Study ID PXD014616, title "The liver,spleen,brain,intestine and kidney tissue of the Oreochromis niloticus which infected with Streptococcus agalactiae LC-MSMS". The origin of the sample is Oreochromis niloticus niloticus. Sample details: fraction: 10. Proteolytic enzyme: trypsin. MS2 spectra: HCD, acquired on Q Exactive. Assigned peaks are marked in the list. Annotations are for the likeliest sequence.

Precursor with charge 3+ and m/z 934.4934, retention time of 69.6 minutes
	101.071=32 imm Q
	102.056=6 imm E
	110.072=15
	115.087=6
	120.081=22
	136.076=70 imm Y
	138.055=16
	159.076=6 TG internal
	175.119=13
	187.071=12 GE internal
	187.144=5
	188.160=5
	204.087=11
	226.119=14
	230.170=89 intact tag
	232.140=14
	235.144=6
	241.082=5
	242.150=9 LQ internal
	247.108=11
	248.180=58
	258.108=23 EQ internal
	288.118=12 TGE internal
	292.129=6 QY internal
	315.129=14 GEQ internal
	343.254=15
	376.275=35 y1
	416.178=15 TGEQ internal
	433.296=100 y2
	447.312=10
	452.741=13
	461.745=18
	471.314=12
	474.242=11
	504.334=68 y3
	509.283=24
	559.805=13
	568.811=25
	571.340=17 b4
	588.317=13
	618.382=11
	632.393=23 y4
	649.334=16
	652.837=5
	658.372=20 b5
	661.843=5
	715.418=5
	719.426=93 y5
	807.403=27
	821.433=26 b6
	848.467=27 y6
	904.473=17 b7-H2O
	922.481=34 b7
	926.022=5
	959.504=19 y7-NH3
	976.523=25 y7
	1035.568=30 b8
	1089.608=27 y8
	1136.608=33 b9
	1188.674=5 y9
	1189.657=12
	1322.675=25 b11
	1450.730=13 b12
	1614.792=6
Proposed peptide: (tmt)-VGGQSYTLTGEQYVLQESQAGK(tmt)
Reliability: 99%
Calculated monoisotopic mass: 2800.4649 Da
Precursor mass error: -2.3 ppm
Source protein: Cathepsin D (CTSD, A0A669DGX3)
Protein positions: 332-353
Protein's organism: Oreochromis niloticus
Specificity: one end was not made by the enzyme